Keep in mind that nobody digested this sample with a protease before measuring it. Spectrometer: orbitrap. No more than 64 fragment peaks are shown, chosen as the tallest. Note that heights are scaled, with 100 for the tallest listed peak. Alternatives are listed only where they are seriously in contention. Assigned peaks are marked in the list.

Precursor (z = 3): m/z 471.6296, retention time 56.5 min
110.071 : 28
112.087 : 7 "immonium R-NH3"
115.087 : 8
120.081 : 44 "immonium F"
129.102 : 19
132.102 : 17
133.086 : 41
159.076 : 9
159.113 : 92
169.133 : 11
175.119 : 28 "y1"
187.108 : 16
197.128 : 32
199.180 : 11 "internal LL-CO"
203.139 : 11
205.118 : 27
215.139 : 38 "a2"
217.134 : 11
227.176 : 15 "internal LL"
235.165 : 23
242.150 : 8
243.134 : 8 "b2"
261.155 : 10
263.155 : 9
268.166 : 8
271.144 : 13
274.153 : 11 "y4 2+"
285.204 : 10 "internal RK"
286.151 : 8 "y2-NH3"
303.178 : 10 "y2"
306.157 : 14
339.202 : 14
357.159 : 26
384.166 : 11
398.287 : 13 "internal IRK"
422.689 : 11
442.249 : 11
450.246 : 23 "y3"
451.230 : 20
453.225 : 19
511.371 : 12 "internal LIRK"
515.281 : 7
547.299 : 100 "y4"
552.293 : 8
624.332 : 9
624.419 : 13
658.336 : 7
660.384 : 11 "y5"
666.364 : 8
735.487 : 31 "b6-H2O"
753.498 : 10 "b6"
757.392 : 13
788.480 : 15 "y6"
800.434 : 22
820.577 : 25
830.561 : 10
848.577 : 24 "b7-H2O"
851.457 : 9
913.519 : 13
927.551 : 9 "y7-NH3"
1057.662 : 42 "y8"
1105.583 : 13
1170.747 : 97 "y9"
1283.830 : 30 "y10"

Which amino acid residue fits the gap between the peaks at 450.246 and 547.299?
They sit 97.053 apart, and that matches proline (P) (residue mass 97.053).

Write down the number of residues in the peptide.
Residues: 11.

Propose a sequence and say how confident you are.
#1 ELLIRKLPFQR (99%)

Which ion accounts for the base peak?
The identity of the m/z 547.299 peak is y4: the last 4 residues (PFQR), charge 1+.

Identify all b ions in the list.
b2 and b6.